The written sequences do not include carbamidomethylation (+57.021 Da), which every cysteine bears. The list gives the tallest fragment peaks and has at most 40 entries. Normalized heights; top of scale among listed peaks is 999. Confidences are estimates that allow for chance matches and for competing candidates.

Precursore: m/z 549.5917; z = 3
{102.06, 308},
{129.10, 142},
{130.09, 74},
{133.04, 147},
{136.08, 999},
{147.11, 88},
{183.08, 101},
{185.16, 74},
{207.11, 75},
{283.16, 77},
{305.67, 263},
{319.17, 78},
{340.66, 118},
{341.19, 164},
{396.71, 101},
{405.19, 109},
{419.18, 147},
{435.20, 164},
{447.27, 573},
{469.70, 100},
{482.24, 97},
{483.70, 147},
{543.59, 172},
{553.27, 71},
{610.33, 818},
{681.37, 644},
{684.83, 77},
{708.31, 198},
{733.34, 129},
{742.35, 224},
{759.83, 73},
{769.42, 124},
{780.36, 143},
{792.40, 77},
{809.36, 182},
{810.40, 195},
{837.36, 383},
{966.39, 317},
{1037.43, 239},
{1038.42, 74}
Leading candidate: YDRICEEAYGRSK
Conf.: almost certain
Mods: only the fixed ones
Molecular formula: C69H107N21O24S
Intensity explained: 84%
Bond coverage: 9 of 12
Protein: 2-oxoglutarate dehydrogenase-like, mitochondrial (OGDHL, Q9ULD0)
Neutral mass: 1645.753 Da
Order taken from the database: I4-C5, G10-S12
Ions assigned: 147.11 y(1); 447.27 y(4); 610.33 y(5); 305.67 y(5)^2; 681.37 y(6); 341.19 y(6)^2; 810.40 y(7); 684.83 y(11)^2; 742.35 y(12)^2; 435.20 b(3); 708.31 b(5); 837.36 b(6); 419.18 b(6)^2; 966.39 b(7); 483.70 b(7)^2; 1037.43 b(8); 129.10 y(1)-H2O; 130.09 y(1)-NH3; 792.40 y(7)-H2O; 396.71 y(7)-H2O^2; 733.34 y(12)-H2O^2; 809.36 a(6); 543.59 parent-H2O^3; 102.06 imm E; 133.04 imm C(cam); 136.08 imm Y

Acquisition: Species of origin: Homo sapiens. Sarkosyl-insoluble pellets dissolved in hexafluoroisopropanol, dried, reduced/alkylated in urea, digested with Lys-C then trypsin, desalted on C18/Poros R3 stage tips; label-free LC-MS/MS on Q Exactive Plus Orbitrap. Recorded for this sample: material: brain; extract: sarkosyl-insoluble fraction; method: label-free LC-MS/MS, Q Exactive Plus. The digesting enzyme was trypsin. Ions fragmented via HCD.